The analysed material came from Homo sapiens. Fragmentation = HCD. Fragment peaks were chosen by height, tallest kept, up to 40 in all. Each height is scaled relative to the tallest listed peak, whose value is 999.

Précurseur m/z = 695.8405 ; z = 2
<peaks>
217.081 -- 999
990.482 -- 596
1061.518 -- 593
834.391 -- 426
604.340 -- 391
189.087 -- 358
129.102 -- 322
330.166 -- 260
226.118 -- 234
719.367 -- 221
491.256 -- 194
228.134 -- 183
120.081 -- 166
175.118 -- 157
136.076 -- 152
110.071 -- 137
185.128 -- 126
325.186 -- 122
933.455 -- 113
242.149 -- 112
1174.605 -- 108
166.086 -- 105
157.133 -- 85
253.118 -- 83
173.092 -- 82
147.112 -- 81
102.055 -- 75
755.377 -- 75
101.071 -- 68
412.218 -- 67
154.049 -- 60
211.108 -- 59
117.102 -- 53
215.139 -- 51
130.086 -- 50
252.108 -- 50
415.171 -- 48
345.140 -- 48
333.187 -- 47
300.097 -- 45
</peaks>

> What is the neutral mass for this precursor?
The neutral mass is 1389.666 Da, from (m/z − 1.00728) × 2.

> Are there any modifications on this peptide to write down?
None to report.

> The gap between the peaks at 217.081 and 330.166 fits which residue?
The match is leucine or isoleucine (L/I): gap 113.085, residue mass 113.084.

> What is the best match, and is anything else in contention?
SEIAGVDDLGTTGR, confident

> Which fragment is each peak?
175.118: y(1)
333.187: y(3)
491.256: y(5)
604.340: y(6)
719.367: y(7)
834.391: y(8)
933.455: y(9)
990.482: y(10)
1061.518: y(11)
1174.605: y(12)
217.081: b(2)
330.166: b(3)
189.087: a(2)
157.133: internal-IA-28
185.128: internal-IA
228.134: internal-AGV
242.149: internal-IAG
102.055: immonium E